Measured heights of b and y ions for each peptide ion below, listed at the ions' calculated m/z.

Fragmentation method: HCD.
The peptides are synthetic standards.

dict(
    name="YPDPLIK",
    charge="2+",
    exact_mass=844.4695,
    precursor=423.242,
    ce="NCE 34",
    peakList=[(147.113,0.60,"y1"),(260.197,0.31,"y2"),(261.123,0.04,"b2"),(341.710,0.17,"y6^2"),(373.281,0.04,"y3"),(470.334,1.00,"y4"),(585.361,0.51,"y5"),(586.287,0.03,"b5"),(682.413,0.23,"y6")]
)

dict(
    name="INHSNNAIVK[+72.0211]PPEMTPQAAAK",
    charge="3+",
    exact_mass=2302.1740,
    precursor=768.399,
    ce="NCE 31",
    peakList=[(145.097,0.01,"y3^2"),(147.113,0.29,"y1"),(218.150,0.11,"y2"),(228.134,0.21,"b2"),(289.187,0.05,"y3"),(360.224,0.02,"y4"),(365.193,0.07,"b3"),(432.720,0.01,"b8^2"),(452.225,0.08,"b4"),(473.737,0.02,"y9^2"),(482.254,0.03,"b9^2"),(522.263,0.04,"y10^2"),(570.790,1.00,"y11^2"),(585.336,0.24,"y6"),(670.848,0.02,"y12^2"),(680.311,0.06,"b6"),(686.383,0.08,"y7"),(751.348,0.77,"b7"),(817.424,0.09,"y8"),(864.432,0.24,"b8"),(946.466,0.21,"y9"),(963.501,0.52,"b9"),(1043.519,0.22,"y10"),(1043.523,0.22,"b19^2"),(1140.572,0.84,"y11"),(1163.617,0.33,"b10"),(1340.688,0.02,"y12")]
)

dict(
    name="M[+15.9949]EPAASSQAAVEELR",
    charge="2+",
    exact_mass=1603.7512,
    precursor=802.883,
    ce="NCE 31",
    peakList=[(175.119,0.91,"y1"),(277.085,0.45,"b2"),(288.203,0.27,"y2"),(374.138,0.08,"b3"),(417.246,0.14,"y3"),(445.175,0.18,"b4"),(516.212,0.23,"b5"),(545.280,0.02,"y10^2"),(546.288,0.20,"y4"),(603.244,0.06,"b6"),(645.357,0.20,"y5"),(664.844,0.89,"y13^2"),(690.276,0.04,"b7"),(716.394,0.35,"y6"),(787.431,0.40,"y7"),(889.372,0.03,"b9"),(915.489,0.35,"y8"),(960.409,0.01,"b10"),(1002.521,0.37,"y9"),(1089.553,0.82,"y10"),(1160.591,0.50,"y11"),(1188.520,0.04,"b12"),(1231.628,0.26,"y12"),(1317.563,0.01,"b13"),(1328.680,1.00,"y13"),(1457.723,0.01,"y14")]
)

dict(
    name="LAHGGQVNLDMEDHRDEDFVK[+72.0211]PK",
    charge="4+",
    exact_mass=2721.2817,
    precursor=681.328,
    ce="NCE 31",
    peakList=[(147.113,0.50,"y1"),(161.597,0.01,"b3^2"),(185.128,0.04,"b2"),(244.166,1.00,"y2"),(282.648,0.08,"b6^2"),(322.187,0.26,"b3"),(332.182,0.14,"b7^2"),(345.713,0.01,"y5^2"),(379.209,0.08,"b4"),(389.204,0.34,"b8^2"),(436.230,0.04,"b5"),(444.282,0.24,"y3"),(445.746,0.07,"b9^2"),(448.230,0.06,"y10^3"),(503.259,0.05,"b10^2"),(529.586,0.06,"y12^3"),(543.350,0.07,"y4"),(558.599,0.08,"b15^3"),(564.289,0.80,"b6"),(573.267,0.16,"y13^3"),(639.955,0.03,"b17^3"),(663.357,0.71,"b7"),(671.841,0.64,"y10^2"),(678.297,0.07,"b18^3"),(687.318,0.03,"y16^3"),(690.419,0.19,"y5"),(720.341,0.04,"y17^3"),(727.320,0.03,"b19^3"),(729.355,0.13,"y11^2"),(777.400,0.38,"b8"),(793.876,0.45,"y12^2"),(801.041,0.01,"y20^3"),(805.445,0.02,"y6"),(859.396,0.67,"y13^2"),(859.399,0.67,"b22^3"),(870.406,0.07,"y22^3"),(890.484,0.05,"b9"),(894.908,0.02,"b16^2"),(916.910,0.84,"y14^2"),(934.488,0.01,"y7"),(959.429,0.06,"b17^2"),(973.452,0.34,"y15^2"),(1005.511,0.08,"b10"),(1016.943,0.01,"b18^2"),(1030.473,0.17,"y16^2"),(1049.515,0.04,"y8"),(1080.007,0.12,"y17^2"),(1136.552,0.01,"b11"),(1140.011,0.03,"b20^2"),(1342.675,0.01,"y10"),(1380.621,0.01,"b13")]
)

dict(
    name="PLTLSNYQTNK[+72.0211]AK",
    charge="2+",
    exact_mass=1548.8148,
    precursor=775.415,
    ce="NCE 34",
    peakList=[(147.113,0.20,"y1"),(211.144,0.86,"b2"),(218.150,0.22,"y2"),(312.192,0.79,"b3"),(381.211,0.07,"y6^2"),(418.266,0.23,"y3"),(425.276,0.04,"b4"),(512.308,0.07,"b5"),(532.309,0.26,"y4"),(626.351,0.03,"b6"),(633.357,0.40,"y5"),(761.415,0.27,"y6"),(924.479,0.39,"y7"),(1038.521,0.34,"y8"),(1125.553,1.00,"y9"),(1132.563,0.03,"b10"),(1238.638,0.39,"y10"),(1339.685,0.71,"y11"),(1452.769,0.16,"y12")]
)

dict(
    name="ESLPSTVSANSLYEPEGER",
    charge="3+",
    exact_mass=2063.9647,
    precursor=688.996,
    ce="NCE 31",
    peakList=[(175.119,0.42,"y1"),(181.095,0.03,"y3^2"),(217.082,0.15,"b2"),(294.143,0.32,"y5^2"),(304.162,0.05,"y2"),(361.183,0.24,"y3"),(490.226,0.06,"y4"),(587.278,1.00,"y5"),(597.275,0.01,"y10^2"),(615.298,0.07,"b6"),(714.367,0.04,"b7"),(716.321,0.50,"y6"),(868.410,0.04,"y16^2"),(872.436,0.01,"b9"),(879.384,0.76,"y7"),(986.479,0.01,"b10"),(992.468,0.19,"y8"),(1073.511,0.05,"b11"),(1079.500,0.11,"y9"),(1186.595,0.02,"b12"),(1193.543,0.08,"y10"),(1264.580,0.01,"y11"),(1351.612,0.04,"y12"),(1450.681,0.01,"y13"),(1638.761,0.02,"y15")]
)

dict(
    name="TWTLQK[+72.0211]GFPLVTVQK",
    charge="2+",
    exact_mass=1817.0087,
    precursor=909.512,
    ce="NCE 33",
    peakList=[(147.113,1.00,"y1"),(275.171,0.29,"y2"),(288.134,0.78,"b2"),(374.240,0.34,"y3"),(389.182,0.25,"b3"),(475.287,0.63,"y4"),(574.356,0.26,"y5"),(784.493,0.77,"y7"),(988.583,0.58,"y9"),(1188.699,0.31,"y10")]
)

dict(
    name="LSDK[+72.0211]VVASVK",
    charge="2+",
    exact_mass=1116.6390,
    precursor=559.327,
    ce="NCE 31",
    peakList=[(147.113,0.42,"y1"),(201.123,0.76,"b2"),(246.181,0.25,"y2"),(316.150,0.34,"b3"),(333.213,0.53,"y3"),(401.755,0.09,"y7^2"),(404.250,0.50,"y4"),(459.269,0.27,"y8^2"),(502.785,0.17,"y9^2"),(503.319,0.92,"y5"),(516.266,0.07,"b4"),(602.387,0.84,"y6"),(615.335,0.04,"b5"),(802.503,0.39,"y7"),(917.530,0.68,"y8"),(1004.562,1.00,"y9")]
)

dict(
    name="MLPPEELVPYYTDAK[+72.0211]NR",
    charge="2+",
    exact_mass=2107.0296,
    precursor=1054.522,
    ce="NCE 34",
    peakList=[(175.119,0.09,"y1"),(245.132,0.02,"b2"),(489.278,0.01,"y3"),(560.315,0.18,"y4"),(675.342,0.02,"y5"),(697.323,0.02,"b6"),(776.390,0.04,"y6"),(932.460,0.23,"y15^2"),(939.453,0.05,"y7"),(1102.516,0.03,"y8"),(1199.569,1.00,"y9"),(1298.638,0.15,"y10"),(1411.722,0.06,"y11"),(1540.764,0.04,"y12"),(1669.807,0.02,"y13"),(1766.859,0.08,"y14")]
)

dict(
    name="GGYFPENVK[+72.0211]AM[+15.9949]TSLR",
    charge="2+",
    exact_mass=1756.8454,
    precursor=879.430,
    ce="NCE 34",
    peakList=[(175.119,0.58,"y1"),(278.114,0.92,"b3"),(288.203,0.18,"y2"),(375.235,0.15,"y3"),(425.182,0.08,"b4"),(476.283,0.18,"y4"),(623.318,0.13,"y5"),(667.343,0.35,"y11^2"),(694.355,0.33,"y6"),(894.471,0.57,"y7"),(993.540,0.21,"y8"),(1107.583,0.24,"y9"),(1236.625,0.27,"y10"),(1333.678,1.00,"y11")]
)

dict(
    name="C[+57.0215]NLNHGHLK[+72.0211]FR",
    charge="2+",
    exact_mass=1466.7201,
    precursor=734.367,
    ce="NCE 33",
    peakList=[(175.119,0.29,"y1"),(322.187,0.11,"y2"),(483.767,0.25,"y7^2"),(522.303,0.32,"y3"),(540.789,0.21,"y8^2"),(597.331,0.14,"y9^2"),(635.388,0.19,"y4"),(696.288,0.10,"b6"),(772.446,0.31,"y5"),(829.468,1.00,"y6"),(966.527,0.64,"y7"),(1080.570,0.49,"y8"),(1193.654,0.12,"y9")]
)

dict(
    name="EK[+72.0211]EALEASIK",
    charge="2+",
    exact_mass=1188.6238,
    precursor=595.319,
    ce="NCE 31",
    peakList=[(147.113,1.00,"y1"),(260.197,0.19,"y2"),(330.166,0.35,"b2"),(330.700,0.03,"y6^2"),(347.229,0.79,"y3"),(386.690,0.02,"b6^2"),(418.266,0.23,"y4"),(422.208,0.02,"b7^2"),(547.309,0.16,"y5"),(643.330,0.06,"b5"),(660.393,0.24,"y6"),(731.430,0.52,"y7"),(772.372,0.01,"b6"),(860.472,0.67,"y8"),(1060.589,0.01,"y9")]
)